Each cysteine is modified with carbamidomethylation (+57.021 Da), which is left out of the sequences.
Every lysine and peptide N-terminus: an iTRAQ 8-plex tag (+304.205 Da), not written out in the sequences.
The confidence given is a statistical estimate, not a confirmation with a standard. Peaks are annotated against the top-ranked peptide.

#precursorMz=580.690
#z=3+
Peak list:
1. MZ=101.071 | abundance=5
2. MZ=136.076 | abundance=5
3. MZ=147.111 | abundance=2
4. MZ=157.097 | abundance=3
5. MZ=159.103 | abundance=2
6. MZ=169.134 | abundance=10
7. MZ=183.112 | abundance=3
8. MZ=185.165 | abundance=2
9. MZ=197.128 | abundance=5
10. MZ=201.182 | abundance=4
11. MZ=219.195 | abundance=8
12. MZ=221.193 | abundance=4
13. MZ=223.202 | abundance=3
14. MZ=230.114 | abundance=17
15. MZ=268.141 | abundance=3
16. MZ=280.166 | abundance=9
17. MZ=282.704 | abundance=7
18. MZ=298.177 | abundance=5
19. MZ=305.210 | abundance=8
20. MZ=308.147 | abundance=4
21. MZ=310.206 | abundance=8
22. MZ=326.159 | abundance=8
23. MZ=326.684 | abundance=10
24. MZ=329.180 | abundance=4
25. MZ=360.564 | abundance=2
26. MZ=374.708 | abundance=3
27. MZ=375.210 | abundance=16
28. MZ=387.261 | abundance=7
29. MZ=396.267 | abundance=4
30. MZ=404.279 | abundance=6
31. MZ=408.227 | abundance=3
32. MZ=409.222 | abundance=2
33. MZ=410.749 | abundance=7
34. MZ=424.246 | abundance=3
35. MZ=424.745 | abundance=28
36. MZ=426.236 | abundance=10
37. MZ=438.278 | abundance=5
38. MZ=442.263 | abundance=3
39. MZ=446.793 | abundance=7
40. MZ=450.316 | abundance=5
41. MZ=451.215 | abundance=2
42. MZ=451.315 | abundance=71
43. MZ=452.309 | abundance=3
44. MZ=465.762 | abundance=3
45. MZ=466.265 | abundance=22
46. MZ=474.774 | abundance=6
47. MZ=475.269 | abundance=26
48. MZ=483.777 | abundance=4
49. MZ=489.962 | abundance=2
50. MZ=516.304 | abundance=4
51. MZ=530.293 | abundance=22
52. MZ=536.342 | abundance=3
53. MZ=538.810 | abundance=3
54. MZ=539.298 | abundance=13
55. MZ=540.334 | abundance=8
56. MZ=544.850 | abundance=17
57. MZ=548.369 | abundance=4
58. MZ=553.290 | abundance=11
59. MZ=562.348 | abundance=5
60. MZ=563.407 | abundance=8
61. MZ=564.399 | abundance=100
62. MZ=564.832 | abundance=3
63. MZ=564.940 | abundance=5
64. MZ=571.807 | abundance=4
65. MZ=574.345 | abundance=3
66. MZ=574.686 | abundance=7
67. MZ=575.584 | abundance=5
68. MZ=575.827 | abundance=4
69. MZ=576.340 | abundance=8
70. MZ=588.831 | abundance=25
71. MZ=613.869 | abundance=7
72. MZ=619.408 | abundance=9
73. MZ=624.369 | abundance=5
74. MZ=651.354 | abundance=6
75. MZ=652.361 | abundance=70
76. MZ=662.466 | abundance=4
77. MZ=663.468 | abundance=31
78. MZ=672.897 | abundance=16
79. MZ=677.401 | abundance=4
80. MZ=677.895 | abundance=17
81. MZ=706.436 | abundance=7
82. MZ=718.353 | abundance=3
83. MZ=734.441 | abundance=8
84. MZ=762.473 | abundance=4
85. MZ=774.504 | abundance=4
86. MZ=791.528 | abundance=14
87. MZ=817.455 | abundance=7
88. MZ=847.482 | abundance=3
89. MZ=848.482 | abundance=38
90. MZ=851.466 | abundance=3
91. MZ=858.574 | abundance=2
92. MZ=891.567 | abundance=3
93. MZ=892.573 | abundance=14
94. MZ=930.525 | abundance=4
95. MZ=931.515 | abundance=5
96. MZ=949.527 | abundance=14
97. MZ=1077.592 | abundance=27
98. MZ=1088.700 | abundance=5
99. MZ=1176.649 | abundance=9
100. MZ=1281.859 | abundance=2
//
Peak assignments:
| m/z | ion |
|---|---|
| 451.32 | y_1 |
| 564.40 | y_2 |
| 282.70 | y_2++ |
| 663.47 | y_3 |
| 791.53 | y_4 |
| 396.27 | y_4++ |
| 892.57 | y_5 |
| 446.79 | y_5++ |
| 1088.70 | y_7 |
| 544.85 | y_7++ |
| 553.29 | b_2 |
| 652.36 | b_3 |
| 848.48 | b_5 |
| 949.53 | b_6 |
| 1077.59 | b_7 |
| 1176.65 | b_8 |
| 774.50 | y_4-NH3 |
| 438.28 | y_5-NH3++ |
| 536.34 | y_7-NH3++ |
| 931.52 | b_6-H2O |
| 624.37 | a_3 |
| 574.69 | precursor-H2O+++ |
| 169.13 | internal VP-CO |
| 197.13 | internal VP |
| 230.11 | internal TQ |
| 280.17 | internal PVT-H2O |
| 298.18 | internal PVT |
| 329.18 | internal VTQ |
| 426.24 | internal PVTQ |
| 442.26 | internal TQVL |
| 101.07 | imm. Q |
| 305.21 | cleaved tag |
Candidate sequences:
#1 TM[+15.9949]VPVTQVLK | 0.99
Modified residues: oxidation on M2; Calculated mass: 1739.0477 Da; Share of listed intensity explained: 54%; Bond coverage: 7 of 9; Measured neutral mass: 1739.048 Da

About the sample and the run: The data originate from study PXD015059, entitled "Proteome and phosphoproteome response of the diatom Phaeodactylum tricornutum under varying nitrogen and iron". Origin (species): Phaeodactylum tricornutum. Sample conditions: material: cells. Proteolysis was carried out with trypsin. Instrument for these spectra: LTQ Orbitrap Velos.